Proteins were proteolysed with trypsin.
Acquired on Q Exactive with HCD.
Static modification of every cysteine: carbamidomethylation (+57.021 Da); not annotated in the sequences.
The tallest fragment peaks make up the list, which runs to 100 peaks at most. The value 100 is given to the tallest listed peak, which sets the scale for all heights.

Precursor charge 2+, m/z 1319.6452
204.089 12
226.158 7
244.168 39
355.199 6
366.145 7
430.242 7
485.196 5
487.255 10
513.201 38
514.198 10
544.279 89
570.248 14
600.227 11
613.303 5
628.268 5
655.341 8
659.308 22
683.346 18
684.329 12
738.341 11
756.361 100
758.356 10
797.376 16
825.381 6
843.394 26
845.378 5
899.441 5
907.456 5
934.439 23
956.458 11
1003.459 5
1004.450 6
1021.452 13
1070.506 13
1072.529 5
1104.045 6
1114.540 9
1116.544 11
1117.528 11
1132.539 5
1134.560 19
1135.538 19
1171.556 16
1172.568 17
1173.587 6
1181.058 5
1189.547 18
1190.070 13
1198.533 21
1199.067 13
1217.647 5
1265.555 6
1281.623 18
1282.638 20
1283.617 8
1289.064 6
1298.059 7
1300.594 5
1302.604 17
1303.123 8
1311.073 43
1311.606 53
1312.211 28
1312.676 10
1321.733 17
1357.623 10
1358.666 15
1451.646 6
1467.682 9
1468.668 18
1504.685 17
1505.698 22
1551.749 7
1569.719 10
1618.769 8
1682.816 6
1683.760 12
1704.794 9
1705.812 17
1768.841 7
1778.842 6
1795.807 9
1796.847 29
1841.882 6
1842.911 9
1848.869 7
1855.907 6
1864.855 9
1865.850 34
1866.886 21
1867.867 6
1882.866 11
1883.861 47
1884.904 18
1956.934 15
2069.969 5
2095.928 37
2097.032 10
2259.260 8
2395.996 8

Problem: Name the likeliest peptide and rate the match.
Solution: FNGGGHINHSIFWTNLSPN(+0.98)GGGEPK
Estimated confidence: secure, 99%
Runners-up: none close

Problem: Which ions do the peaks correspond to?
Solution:
- 244.17: y2
- 487.26: y5
- 544.28: y6
- 659.31: y7
- 756.36: y8
- 843.39: y9
- 956.46: y10
- 1070.51: y11
- 1171.56: y12
- 1357.62: y13
- 1504.69: y14
- 1704.79: y16
- 1841.88: y17
- 570.25: b6
- 797.38: b8
- 934.44: b9
- 1021.45: b10
- 1134.56: b11
- 1281.62: b12
- 1467.68: b13
- 1682.82: b15
- 1882.87: b17
- 226.16: y2-H2O
- 355.20: y3-H2O
- 738.34: y8-H2O
- 825.38: y9-H2O
- 1003.46: b10-H2O
- 1004.45: b10-NH3
- 1116.54: b11-H2O
- 1117.53: b11-NH3
- 1551.75: b14-NH3
- 1778.84: b16-NH3
- 1864.86: b17-H2O
- 1865.85: b17-NH3
- 1189.55: b23-NH3^2
- 513.20: internal-PN(+0.98)GGGE
- 1172.57: y12 iso1
- 1505.70: y14 iso1

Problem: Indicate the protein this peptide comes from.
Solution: Superoxide dismutase [Mn], mitochondrial (SOD2, P04179), residues 90 to 114.

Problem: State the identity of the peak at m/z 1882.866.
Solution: The m/z 1882.866 peak is b17, meaning the first 17 residues (FNGGGHINHSIFWTNLS), charge 1+.

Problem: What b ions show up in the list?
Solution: b6, b8, b9, b10, b11, b12, b13, b15 and b17.